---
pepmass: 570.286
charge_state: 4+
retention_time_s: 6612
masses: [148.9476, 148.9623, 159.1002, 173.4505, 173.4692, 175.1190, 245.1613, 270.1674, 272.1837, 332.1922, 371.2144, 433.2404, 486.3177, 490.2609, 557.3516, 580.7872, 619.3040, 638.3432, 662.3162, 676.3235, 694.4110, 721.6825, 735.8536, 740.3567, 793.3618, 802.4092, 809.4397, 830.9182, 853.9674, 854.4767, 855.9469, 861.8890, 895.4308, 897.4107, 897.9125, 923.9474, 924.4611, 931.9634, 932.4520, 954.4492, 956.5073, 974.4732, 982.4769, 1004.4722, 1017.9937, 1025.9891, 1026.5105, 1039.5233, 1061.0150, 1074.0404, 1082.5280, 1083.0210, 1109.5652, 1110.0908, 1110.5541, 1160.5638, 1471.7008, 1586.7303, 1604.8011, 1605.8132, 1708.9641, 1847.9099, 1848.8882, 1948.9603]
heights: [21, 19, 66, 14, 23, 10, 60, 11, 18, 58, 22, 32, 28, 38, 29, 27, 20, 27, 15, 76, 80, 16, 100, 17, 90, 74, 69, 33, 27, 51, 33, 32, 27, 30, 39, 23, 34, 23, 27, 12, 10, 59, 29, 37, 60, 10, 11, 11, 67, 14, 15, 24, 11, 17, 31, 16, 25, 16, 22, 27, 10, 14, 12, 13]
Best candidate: VQSTGEGEAQRYFDHALTLR
Certainty: almost certain, 99%
Other possibilities: none
PTMs: none | Elemental formula: C98H152N30O33 | Matched intensity: 69% | Cleavages seen: 16 of 19 | Order not shown by the fragments: E8-Q10, L17-T18
Interpreted peaks:
y1 +R: 175.1190
z1 +R: 159.1002
z2 +L: 272.1837
z4 +LT: 486.3177
z5 +A: 557.3516
z6 +H: 694.4110
z7 +D: 809.4397
z8 +F: 956.5073
z10++ +RY: 638.3432
z13++ +EAQ: 802.4092
z14++ +G: 830.9182
z15++ +E: 895.4308
z16++ +G: 923.9474
z17++ +T: 974.4732
z18++ +S: 1017.9937
z19+++ +Q: 721.6825
c2 +VQ: 245.1613
c3 +S: 332.1922
c4 +T: 433.2404
c5 +G: 490.2609
c6 +E: 619.3040
c7 +G: 676.3235
c10 +EAQ: 1004.4722
c11 +R: 1160.5638
c11++: 580.7872
c12++ +Y: 662.3162
c13++ +F: 735.8536
c14++ +D: 793.3618
c15++ +H: 861.8890
c16++ +A: 897.4107
c19++ +LTL: 1061.0150
z16+H: 1847.9099
z17+H: 1948.9603
c16++ isotope: 897.9125

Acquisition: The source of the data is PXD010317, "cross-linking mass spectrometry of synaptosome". This one is from Mus musculus. Experimental condition: run type: fraction series; strain: C57BL/6; material: hippocampus; extract: synaptosome fraction; treatment: DSSO cross-linking; fraction: SCX fraction 18. Digest: trypsin. For these measurements the instrument was LTQ Orbitrap Elite and fragmentation was done by ETD.